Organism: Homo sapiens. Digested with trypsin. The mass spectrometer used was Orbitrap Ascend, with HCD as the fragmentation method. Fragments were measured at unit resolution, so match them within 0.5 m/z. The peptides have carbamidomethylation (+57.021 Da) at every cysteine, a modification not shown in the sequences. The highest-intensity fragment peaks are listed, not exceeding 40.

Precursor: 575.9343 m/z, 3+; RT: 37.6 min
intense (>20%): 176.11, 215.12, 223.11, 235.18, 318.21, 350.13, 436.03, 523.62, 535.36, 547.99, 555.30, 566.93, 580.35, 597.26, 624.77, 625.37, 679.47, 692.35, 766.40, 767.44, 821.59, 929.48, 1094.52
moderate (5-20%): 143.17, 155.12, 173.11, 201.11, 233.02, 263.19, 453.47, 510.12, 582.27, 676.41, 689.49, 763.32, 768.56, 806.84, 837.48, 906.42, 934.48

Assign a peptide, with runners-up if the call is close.
LSGCDVCLEHPSVSR(+10) - very strong

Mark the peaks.
555.30: y5
692.35: y6
1094.52: y9
821.59: y7
547.99: y9^2
597.26: y10^2
173.11: a2
763.32: y13^2
806.84: y14^2
453.47: b8^2
934.48: y8
201.11: b2

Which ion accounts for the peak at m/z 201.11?
m/z 201.11 = b2; the first 2 residues (LS), charge 1+.

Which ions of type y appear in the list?
y5, y6, y7, y8, y9, y10, y13 and y14.